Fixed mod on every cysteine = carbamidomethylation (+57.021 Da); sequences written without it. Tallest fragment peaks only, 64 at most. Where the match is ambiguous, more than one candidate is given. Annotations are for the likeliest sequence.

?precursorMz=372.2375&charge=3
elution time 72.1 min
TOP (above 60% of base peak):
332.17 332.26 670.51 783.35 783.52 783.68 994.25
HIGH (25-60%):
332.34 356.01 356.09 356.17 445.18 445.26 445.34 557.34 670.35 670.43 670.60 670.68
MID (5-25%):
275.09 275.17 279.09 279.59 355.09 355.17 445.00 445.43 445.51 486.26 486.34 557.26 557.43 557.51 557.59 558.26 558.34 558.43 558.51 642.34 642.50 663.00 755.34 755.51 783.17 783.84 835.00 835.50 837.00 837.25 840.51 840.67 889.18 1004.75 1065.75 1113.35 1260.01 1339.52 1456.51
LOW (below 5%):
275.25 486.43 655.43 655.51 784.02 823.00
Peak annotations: {"y3": 275.17, "y4": 332.17, "y6": 558.43, "b4": 486.34, "b5": 557.34, "b5(2+)": 279.09, "b6": 670.51, "b7": 783.52, "b8": 840.51, "b3-H2O": 355.17, "b3-NH3": 356.17, "y5 or y9(2+)": 445.18}
Putative IDs:
  KPFIAILGGAK - 99%
Elemental formula: C54H91N13O12
Calculated monoisotopic mass: 1113.6910 Da
Error: -0.3 ppm
Matched intensity: 29%
Backbone bonds with an ion: 5 of 10
Measured neutral mass: 1113.691 Da
Order not fixed by the main ion series: K1-I4, G9-K11

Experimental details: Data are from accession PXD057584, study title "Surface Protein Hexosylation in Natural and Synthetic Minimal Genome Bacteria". Species in the dataset: Mycoplasmoides genitalium G37 and Mycoplasma mycoides subsp. capri str. GM12. Sample conditions: strain: JCVI-Syn3A; material: membrane-enriched cell fraction; genotype: synthetic minimal genome; medium: SP4 medium with 3 mg/mL maltose; time: stationary phase; extract: trypsin/Lys-C digest, C18 cleanup. Digested with trypsin. Spectra from LTQ Orbitrap Velos Pro. MS2 resolution: low (0.5 m/z tolerance).